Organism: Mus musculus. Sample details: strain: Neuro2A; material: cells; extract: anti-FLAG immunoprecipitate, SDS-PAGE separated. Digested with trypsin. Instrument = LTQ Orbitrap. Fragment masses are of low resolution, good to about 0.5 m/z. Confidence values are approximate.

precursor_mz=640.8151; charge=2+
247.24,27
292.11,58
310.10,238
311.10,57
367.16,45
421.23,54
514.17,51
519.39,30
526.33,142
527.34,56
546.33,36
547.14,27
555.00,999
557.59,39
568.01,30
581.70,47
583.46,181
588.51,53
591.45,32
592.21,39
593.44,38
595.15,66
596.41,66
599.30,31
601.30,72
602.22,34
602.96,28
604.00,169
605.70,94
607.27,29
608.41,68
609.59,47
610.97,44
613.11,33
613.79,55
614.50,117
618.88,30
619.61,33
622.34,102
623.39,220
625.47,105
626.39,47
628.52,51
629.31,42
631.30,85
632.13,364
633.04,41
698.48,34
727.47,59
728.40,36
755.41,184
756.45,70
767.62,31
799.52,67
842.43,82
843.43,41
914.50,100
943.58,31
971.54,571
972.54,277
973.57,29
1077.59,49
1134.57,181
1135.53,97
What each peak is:
310.10 → y2
526.33 → y4
519.39 → y8++
555.00 → y9++
755.41 → b6
842.43 → b7
971.54 → b8
1134.57 → b9
292.11 → y2-H2O
421.23 → y3-H2O
622.34 → y5-NH3
727.47 → a6
632.13 → parent-H2O++
527.34 → y4 M+1
756.45 → b6 M+1
843.43 → b7 M+1
972.54 → b8 M+1
1135.53 → b9 M+1
Top candidate: (cam)-DANRQISEYK
Probability: 60%
Competing matches: D(cam)ANRQISEYK (confidence 10%)
Positional isomers that this scan does not fully resolve.